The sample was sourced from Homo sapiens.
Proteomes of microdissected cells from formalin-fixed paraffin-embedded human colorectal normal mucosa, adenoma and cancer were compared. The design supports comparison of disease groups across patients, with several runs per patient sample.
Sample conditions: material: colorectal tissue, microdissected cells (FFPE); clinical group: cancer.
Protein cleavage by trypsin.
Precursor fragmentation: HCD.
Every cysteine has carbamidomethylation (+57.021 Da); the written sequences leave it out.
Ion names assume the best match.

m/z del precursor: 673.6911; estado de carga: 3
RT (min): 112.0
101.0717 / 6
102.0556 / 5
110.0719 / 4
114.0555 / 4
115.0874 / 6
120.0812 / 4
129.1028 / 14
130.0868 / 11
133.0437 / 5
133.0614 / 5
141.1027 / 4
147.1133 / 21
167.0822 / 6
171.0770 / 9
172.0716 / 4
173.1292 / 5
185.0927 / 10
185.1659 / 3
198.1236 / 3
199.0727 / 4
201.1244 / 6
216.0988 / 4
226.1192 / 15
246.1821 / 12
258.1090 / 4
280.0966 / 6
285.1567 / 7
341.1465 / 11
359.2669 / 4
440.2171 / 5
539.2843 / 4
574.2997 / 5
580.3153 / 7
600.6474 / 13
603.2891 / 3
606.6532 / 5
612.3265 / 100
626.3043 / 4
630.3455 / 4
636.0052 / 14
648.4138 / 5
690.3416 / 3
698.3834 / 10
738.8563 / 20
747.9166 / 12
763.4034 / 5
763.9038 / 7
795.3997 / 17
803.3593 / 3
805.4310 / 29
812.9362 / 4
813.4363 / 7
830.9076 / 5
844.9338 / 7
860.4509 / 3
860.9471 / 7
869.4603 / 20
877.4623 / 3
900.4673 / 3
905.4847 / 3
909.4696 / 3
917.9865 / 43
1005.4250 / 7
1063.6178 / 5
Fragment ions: {"immonium Q": 101.0717, "immonium E": 102.0556, "immonium H": 110.0719, "b1": 114.0555, "y1-H2O": 129.1028, "y1-NH3": 130.0868, "immonium C(cam)": 133.0437, "y1": 147.1133, "b2-H2O": 167.0822, "b2": 185.0927, "y2": 246.1821, "internal PQD": 341.1465, "y3": 359.2669, "internal PQDV": 440.2171, "y9(2+)": 580.3153, "y15(3+)": 612.3265, "y16(3+)": 636.0052, "y11(2+)": 698.3834, "y12(2+)": 747.9166, "y13(2+)": 805.4310, "b14(2+)": 830.9076, "y14-H2O(2+)": 860.4509, "y14-NH3(2+)": 860.9471, "y14(2+)": 869.4603, "y15-NH3(2+)": 909.4696, "y15(2+)": 917.9865}
Leading candidate: [Acetyl]-AAPQDVHVRICNQEIVK, probability 99%
PTMs: acetylation on the N-terminus
Molecular formula: C86H143N27O27S
Precursor error: +7.3 ppm
Bonds covered: 10 of 16
Order not fixed by the main ion series: H7-V8, R9-E14